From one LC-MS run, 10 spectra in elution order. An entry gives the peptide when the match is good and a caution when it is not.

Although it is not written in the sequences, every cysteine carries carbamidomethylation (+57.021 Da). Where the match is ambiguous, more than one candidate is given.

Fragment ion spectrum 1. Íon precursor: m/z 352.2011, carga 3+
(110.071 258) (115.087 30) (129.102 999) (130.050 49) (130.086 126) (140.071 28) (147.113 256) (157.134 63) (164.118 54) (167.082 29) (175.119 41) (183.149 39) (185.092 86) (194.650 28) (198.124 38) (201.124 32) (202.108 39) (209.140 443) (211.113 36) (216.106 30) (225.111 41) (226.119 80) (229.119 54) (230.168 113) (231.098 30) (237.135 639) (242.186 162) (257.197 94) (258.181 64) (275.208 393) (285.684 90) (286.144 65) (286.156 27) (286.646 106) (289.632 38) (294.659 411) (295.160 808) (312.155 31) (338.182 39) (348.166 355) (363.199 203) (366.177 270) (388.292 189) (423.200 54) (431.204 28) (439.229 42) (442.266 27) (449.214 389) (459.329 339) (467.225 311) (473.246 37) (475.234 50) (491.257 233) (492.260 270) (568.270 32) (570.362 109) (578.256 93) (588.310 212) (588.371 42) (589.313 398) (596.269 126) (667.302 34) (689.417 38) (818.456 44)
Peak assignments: 147.113 y1, 275.208 y2, 388.292 y3, 194.650 y3 2+, 459.329 y4, 230.168 y4 2+, 588.371 y5, 689.417 y6, 818.456 y7, 237.135 b2, 366.177 b3, 467.225 b4, 596.269 b5, 667.302 b6, 129.102 y1-H2O, 130.086 y1-NH3, 257.197 y2-H2O, 258.181 y2-NH3, 570.362 y5-H2O, 285.684 y5-H2O 2+, 348.166 b3-H2O, 449.214 b4-H2O, 225.111 b4-H2O 2+, 578.256 b5-H2O, 289.632 b5-H2O 2+, 209.140 a2, 338.182 a3, 439.229 a4, 568.270 a5, 201.124 int(VE-CO), 229.119 int(VE), 231.098 int(ET), 242.186 int(LK), 442.266 int(EALK), 110.071 immonium H
Suggested sequence: HVETEALKK (99%)
Precursor mass error: -0.4 ppm
Backbone bonds with an ion: 7 of 8

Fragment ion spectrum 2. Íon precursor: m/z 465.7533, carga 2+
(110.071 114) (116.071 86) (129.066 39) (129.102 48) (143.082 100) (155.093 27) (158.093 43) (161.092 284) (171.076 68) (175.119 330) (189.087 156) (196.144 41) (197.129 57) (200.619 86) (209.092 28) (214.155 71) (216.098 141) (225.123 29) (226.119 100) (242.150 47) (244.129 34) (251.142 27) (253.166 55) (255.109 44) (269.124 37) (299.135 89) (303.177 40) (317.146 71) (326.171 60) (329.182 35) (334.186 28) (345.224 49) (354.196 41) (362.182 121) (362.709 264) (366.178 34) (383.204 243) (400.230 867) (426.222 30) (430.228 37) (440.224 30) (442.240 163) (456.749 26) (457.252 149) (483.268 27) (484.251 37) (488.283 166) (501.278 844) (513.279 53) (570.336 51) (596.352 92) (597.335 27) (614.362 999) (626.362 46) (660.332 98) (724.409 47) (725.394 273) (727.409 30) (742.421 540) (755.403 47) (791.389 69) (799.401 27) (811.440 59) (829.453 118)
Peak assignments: 175.119 y1, 303.177 y2, 400.230 y3, 501.278 y4, 251.142 y4 2+, 614.362 y5, 742.421 y6, 829.453 y7, 189.087 b2, 317.146 b3, 430.228 b4, 158.093 y1-NH3, 383.204 y3-NH3, 483.268 y4-H2O, 484.251 y4-NH3, 596.352 y5-H2O, 597.335 y5-NH3, 724.409 y6-H2O, 725.394 y6-NH3, 362.709 y6-H2O 2+, 811.440 y7-H2O, 171.076 b2-H2O, 299.135 b3-H2O, 161.092 a2, 456.749 prec-H2O 2+, 214.155 int(QL-CO), 216.098 int(SQ), 226.119 int(PQ), 242.150 int(QL), 329.182 int(SQL)
Suggested sequence: TSQLTPQR (99%)
Precursor mass error: -1.1 ppm
Backbone bonds with an ion: 7 of 7

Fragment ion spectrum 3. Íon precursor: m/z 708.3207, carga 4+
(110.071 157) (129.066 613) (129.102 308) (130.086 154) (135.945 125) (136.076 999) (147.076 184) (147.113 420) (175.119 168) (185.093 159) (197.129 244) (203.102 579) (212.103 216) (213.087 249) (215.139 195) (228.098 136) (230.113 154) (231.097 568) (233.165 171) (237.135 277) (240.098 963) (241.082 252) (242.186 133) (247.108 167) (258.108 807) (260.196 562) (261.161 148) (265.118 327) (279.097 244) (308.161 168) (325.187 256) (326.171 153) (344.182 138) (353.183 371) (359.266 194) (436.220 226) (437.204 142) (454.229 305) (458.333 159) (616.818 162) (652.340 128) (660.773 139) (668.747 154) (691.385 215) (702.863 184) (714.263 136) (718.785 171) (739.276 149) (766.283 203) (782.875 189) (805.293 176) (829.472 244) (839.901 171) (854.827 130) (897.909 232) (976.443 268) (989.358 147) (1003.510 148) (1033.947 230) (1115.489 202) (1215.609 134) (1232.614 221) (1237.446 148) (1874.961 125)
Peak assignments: 147.113 y1, 260.196 y2, 359.266 y3, 458.333 y4, 829.472 y7, 616.818 y10 2+, 652.340 y11 2+, 702.863 y12 2+, 782.875 y13 2+, 839.901 y14 2+, 976.443 y17 2+, 1033.947 y18 2+, 1115.489 y19 2+, 258.108 b2, 129.102 y1-H2O, 130.086 y1-NH3, 242.186 y2-H2O, 1215.609 y10-NH3, 240.098 b2-H2O, 241.082 b2-NH3, 353.183 b3-H2O, 454.229 b4-H2O, 230.113 a2, 197.129 int(LT-H2O), 203.102 int(TE-CO), 213.087 int(TE-H2O), 215.139 int(LT), 231.097 int(TE), 279.097 int(YN[+0.9840]), 326.171 int(LTE-H2O), 344.182 int(LTE), 110.071 immonium H, 136.076 immonium Y
Suggested sequence: EQLTEYN[+0.9840]GTDNCTAHEHNQEVVLK (98%)
Precursor mass error: +0.9 ppm
Backbone bonds with an ion: 14 of 23

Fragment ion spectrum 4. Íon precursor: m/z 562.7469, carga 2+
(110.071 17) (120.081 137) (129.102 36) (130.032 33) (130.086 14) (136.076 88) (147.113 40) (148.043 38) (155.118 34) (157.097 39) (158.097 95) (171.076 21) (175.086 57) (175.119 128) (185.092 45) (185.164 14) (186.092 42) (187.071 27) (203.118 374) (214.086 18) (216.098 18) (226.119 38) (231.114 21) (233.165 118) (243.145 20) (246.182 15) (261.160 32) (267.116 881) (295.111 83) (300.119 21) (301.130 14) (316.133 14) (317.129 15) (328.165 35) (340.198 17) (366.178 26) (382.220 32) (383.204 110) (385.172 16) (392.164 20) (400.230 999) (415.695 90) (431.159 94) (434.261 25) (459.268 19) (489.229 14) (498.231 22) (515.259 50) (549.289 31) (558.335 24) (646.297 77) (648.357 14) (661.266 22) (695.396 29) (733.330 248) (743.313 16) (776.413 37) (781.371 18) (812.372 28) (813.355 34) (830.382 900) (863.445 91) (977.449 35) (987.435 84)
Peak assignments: 175.119 y1, 400.230 y3, 515.259 y4, 646.297 y5, 733.330 y6, 830.382 y7, 415.695 y7 2+, 977.449 y8, 489.229 y8 2+, 295.111 b2, 392.164 b3, 382.220 y3-H2O, 383.204 y3-NH3, 498.231 y4-NH3, 812.372 y7-H2O, 813.355 y7-NH3, 231.114 b2-CH4SO, 328.165 b3-CH4SO, 661.266 b6-CH4SO, 267.116 a2, 157.097 int(PS-CO), 185.092 int(PS), 226.119 int(PQ), 316.133 int(PSM), 431.159 int(PSMD), 120.081 immonium F
Suggested sequence: M[+15.9949]FPSMDPQR (99%)
Precursor mass error: +0.2 ppm
Backbone bonds with an ion: 7 of 8

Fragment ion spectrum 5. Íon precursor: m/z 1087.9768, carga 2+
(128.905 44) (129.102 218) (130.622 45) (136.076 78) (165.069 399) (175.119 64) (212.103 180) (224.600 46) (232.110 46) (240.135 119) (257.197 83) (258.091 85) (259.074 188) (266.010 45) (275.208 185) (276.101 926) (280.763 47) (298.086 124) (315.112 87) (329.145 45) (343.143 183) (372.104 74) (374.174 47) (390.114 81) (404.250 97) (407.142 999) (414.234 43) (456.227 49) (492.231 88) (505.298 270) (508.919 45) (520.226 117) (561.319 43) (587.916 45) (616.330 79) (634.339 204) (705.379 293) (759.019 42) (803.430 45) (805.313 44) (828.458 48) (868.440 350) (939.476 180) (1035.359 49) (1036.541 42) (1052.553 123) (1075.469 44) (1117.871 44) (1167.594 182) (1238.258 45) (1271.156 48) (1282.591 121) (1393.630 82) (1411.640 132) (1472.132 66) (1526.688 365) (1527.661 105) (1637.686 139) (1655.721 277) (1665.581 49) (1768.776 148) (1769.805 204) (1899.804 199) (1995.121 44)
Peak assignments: 275.208 y2, 404.250 y3, 505.298 y4, 634.339 y5, 705.379 y6, 868.440 y7, 939.476 y8, 1052.553 y9, 1167.594 y10, 1526.688 y13, 1655.721 y14, 276.101 b2, 407.142 b3, 520.226 b4, 129.102 y1-H2O, 257.197 y2-H2O, 616.330 y5-H2O, 212.103 b2-CH4SO, 258.091 b2-H2O, 259.074 b2-NH3, 343.143 b3-CH4SO, 390.114 b3-NH3, 456.227 b4-CH4SO, 492.231 a4, 374.174 int(MLE), 136.076 immonium Y
Suggested sequence: M[+15.9949]QMLEDEDDLAYAETEKK (99%)
Precursor mass error: -0.2 ppm
Backbone bonds with an ion: 13 of 17

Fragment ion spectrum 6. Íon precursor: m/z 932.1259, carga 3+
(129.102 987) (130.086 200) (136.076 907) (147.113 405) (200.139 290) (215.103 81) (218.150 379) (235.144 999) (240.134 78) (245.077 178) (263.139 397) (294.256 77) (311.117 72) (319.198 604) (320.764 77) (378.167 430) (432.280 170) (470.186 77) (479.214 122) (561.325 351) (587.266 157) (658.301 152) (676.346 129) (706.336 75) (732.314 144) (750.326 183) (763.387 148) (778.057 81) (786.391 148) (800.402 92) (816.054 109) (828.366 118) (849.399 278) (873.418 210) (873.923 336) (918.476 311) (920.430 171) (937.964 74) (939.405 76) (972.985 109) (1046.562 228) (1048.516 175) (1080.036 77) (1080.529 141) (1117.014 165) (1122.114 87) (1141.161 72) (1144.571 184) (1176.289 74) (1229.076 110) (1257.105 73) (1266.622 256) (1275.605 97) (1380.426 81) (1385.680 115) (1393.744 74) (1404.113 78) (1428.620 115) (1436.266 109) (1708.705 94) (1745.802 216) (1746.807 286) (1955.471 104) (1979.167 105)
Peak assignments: 147.113 y1, 218.150 y2, 319.198 y3, 432.280 y4, 561.325 y5, 676.346 y6, 918.476 y8, 1046.562 y9, 1746.807 y15, 873.923 y15 2+, 937.964 y16 2+, 1080.529 y19 2+, 1144.571 y20 2+, 1266.622 y22 2+, 263.139 b2, 378.167 b3, 750.326 b6, 849.399 b7, 920.430 b8, 1048.516 b9, 129.102 y1-H2O, 130.086 y1-NH3, 200.139 y2-H2O, 732.314 b6-H2O, 235.144 a2, 215.103 int(VD), 245.077 int(DE), 136.076 immonium Y
Suggested sequence: YVDEKDVAKPSEEEQ[+0.9840]KELDEITAK (98%)
Precursor mass error: +4.1 ppm
Backbone bonds with an ion: 16 of 23

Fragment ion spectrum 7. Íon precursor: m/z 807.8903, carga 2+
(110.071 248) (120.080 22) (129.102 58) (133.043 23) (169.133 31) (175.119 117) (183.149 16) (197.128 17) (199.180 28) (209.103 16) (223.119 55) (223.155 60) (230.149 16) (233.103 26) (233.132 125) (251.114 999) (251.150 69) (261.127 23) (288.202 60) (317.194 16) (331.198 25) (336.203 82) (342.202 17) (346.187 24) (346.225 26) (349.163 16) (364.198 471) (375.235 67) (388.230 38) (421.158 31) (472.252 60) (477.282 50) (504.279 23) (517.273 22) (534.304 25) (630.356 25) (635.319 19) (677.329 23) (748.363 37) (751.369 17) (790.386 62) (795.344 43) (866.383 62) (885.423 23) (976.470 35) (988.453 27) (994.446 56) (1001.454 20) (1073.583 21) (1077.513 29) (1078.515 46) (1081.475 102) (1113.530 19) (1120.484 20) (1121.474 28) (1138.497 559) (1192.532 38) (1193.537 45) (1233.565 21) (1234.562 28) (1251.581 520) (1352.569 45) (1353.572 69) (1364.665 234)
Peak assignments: 175.119 y1, 288.202 y2, 375.235 y3, 504.279 y4, 635.319 y5, 795.344 y6, 866.383 y7, 994.446 y8, 1081.475 y9, 1138.497 y10, 1251.581 y11, 1364.665 y12, 751.369 y13 2+, 251.114 b2, 364.198 b3, 477.282 b4, 534.304 b5, 1120.484 y10-H2O, 1121.474 y10-NH3, 1233.565 y11-H2O, 1234.562 y11-NH3, 233.103 b2-H2O, 346.187 b3-H2O, 223.119 a2, 336.203 a3, 223.155 int(HL-CO), 251.150 int(HL), 110.071 immonium H, 133.043 immonium C(cam)
Suggested sequence: [+42.0106]-AHLLGSQACMESLR (99%)
Precursor mass error: +0.4 ppm
Backbone bonds with an ion: 13 of 13

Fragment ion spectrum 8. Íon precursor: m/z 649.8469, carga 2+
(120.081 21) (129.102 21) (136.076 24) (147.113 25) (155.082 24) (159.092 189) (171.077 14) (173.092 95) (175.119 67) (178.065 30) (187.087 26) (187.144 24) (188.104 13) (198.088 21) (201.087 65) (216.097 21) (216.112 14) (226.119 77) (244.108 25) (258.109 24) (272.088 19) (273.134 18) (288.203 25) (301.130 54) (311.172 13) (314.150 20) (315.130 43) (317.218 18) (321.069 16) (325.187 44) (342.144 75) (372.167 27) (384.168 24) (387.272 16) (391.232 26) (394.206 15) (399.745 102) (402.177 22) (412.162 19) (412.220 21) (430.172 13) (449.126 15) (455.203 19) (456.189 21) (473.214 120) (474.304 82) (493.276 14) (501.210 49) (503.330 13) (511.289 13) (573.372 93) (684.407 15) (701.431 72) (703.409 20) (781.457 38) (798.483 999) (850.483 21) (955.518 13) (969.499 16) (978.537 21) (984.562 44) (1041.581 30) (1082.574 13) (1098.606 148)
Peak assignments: 175.119 y1, 288.203 y2, 387.272 y3, 474.304 y4, 573.372 y5, 701.431 y6, 798.483 y7, 399.745 y7 2+, 984.562 y8, 1041.581 y9, 1098.606 y10, 201.087 b2, 258.109 b3, 315.130 b4, 501.210 b5, 684.407 y6-NH3, 781.457 y7-NH3, 391.232 y7-NH3 2+, 173.092 a2, 473.214 a5, 216.112 int(GW-CO), 226.119 int(PQ), 244.108 int(GW), 301.130 int(GGW), 325.187 int(PQV), 412.220 int(PQVS), 430.172 int(EGGW), 511.289 int(PQVSV), 159.092 immonium W
Suggested sequence: AEGGWPQVSVLR (99%)
Precursor mass error: +1.0 ppm
Backbone bonds with an ion: 10 of 11

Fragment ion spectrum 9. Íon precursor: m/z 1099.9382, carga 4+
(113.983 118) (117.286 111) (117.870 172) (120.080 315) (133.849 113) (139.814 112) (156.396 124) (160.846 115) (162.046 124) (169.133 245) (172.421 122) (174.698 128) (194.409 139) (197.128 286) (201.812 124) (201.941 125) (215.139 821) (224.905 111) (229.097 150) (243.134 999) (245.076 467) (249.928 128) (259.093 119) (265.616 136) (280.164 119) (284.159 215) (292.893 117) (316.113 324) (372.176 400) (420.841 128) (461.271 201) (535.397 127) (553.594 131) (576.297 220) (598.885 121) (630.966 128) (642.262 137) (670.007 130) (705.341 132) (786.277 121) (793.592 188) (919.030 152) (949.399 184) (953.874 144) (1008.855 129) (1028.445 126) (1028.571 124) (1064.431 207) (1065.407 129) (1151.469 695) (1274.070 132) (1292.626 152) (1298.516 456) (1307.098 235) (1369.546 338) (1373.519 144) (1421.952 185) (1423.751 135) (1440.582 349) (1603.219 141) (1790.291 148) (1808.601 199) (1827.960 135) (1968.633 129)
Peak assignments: 461.271 y4, 576.297 y5, 705.341 y6, 949.399 y8, 1064.431 y9, 1151.469 y10, 243.134 b2, 372.176 b3, 1028.445 b9-H2O, 215.139 a2, 284.159 int(PVS), 120.080 immonium F
Suggested sequence: IEEPVSMEMDNHMSDKDESCYDNAEAAFSDDEEDLNSK (60%)

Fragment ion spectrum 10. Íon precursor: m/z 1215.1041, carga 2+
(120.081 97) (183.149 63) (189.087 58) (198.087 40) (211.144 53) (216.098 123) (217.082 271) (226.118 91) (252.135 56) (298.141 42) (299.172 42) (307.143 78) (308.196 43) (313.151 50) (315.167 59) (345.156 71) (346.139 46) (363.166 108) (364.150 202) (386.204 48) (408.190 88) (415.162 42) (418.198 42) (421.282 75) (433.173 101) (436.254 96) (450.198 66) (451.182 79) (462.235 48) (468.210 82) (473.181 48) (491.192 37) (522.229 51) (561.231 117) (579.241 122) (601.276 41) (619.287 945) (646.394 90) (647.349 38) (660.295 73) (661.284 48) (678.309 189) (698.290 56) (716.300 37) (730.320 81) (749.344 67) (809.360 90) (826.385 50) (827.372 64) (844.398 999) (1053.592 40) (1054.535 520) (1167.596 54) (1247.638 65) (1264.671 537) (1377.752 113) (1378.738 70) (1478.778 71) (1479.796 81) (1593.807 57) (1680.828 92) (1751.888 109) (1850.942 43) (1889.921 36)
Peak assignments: 307.143 y2, 408.190 y3, 522.229 y4, 619.287 y5, 844.398 y7, 1054.535 y9, 1264.671 y11, 1377.752 y12, 1751.888 y16, 217.082 b2, 364.150 b3, 451.182 b4, 579.241 b5, 678.309 b6, 749.344 b7, 601.276 y5-H2O, 730.320 y6-NH3, 826.385 y7-H2O, 827.372 y7-NH3, 1247.638 y11-NH3, 346.139 b3-H2O, 433.173 b4-H2O, 561.231 b5-H2O, 660.295 b6-H2O, 661.284 b6-NH3, 189.087 a2, 183.149 int(IP-CO), 198.087 int(SQ-H2O), 211.144 int(IP), 216.098 int(SQ), 226.118 int(PQ), 299.172 int(QVA), 308.196 int(PLP), 313.151 int(PNT), 315.167 int(SQV), 345.156 int(FSQ-H2O), 363.166 int(FSQ), 386.204 int(SQVA), 421.282 int(IPLP), 436.254 int(PLPQ), 462.235 int(FSQV), 473.181 int(PNTC), 646.394 int(PLPLPQ), 647.349 int(PLPQPN), 698.290 int(PQPNTC), 120.081 immonium F
Suggested sequence: SEFSQVASN[+0.9840]TIPLPLPQPNTCK (99%)
Precursor mass error: -0.3 ppm
Backbone bonds with an ion: 14 of 21

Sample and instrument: Material from Homo sapiens was analysed. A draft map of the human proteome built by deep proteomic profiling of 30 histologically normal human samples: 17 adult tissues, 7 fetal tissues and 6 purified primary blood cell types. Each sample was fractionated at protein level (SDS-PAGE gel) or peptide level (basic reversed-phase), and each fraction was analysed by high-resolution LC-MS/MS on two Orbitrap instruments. Experimental condition: clinical group: histologically normal; time: adult; material: testis; extract: basic reversed-phase peptide fractionation; method: basic reversed-phase fractionation, LTQ Orbitrap Elite; fraction: 16. Protease used: trypsin. The fragmentation method was HCD.